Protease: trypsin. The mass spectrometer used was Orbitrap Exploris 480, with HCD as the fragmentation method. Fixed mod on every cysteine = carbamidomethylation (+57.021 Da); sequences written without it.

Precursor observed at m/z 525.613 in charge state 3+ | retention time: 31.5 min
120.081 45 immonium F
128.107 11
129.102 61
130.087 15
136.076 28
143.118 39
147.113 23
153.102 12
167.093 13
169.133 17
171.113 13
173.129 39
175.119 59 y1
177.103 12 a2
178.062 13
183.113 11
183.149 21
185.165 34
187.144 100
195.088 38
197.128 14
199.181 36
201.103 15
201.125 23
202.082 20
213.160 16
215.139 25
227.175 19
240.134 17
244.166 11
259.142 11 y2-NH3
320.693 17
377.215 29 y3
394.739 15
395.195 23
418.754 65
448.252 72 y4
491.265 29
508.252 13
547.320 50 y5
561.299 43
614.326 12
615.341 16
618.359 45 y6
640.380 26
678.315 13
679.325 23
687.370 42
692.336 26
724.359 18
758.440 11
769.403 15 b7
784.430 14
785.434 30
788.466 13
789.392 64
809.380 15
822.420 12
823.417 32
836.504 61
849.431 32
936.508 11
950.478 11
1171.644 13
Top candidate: GFVHTLNSTAVATTR
Confidence in the match: 90%
PTMs: none | Matched intensity: 20% | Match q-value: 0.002 | Neutral mass: 1573.817 Da